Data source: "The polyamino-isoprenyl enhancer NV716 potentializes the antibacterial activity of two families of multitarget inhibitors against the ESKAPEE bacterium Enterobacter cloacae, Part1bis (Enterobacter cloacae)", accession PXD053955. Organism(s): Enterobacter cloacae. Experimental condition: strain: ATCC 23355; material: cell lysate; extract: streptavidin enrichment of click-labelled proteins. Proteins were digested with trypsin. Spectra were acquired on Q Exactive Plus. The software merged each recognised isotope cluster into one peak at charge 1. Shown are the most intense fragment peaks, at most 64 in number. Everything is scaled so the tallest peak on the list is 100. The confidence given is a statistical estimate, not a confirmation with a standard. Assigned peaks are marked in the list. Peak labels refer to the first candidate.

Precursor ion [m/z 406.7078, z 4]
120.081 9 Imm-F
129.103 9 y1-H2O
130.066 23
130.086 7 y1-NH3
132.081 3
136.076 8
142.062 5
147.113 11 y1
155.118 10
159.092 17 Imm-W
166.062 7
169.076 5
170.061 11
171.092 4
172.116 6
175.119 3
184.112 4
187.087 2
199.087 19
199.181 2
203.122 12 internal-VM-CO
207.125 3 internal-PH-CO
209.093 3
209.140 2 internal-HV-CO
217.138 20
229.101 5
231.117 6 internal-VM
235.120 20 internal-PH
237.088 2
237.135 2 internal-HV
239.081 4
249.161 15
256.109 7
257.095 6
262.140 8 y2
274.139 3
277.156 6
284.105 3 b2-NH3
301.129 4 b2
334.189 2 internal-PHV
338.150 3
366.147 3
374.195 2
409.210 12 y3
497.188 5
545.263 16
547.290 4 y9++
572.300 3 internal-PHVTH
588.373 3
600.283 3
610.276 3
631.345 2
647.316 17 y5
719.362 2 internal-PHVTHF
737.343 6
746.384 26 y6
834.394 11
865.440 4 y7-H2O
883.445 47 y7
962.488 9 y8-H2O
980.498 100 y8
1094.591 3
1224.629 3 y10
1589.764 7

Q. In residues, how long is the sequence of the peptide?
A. 13 residues.

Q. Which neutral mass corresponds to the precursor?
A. Applying (m/z − 1.00728) × 4 yields 1622.802 Da.

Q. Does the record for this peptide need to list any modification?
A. No modification to report.

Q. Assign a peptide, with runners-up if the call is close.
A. NWVMIPHVTHFDK
Confidence: confident

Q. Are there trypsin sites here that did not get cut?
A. It has none.

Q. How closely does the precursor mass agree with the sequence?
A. Calculated m/z 406.7080 implies an error of -0.4 ppm.

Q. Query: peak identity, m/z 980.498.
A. The peak at m/z 980.498 belongs to y8, i.e. the last 8 residues (PHVTHFDK), charge 1+.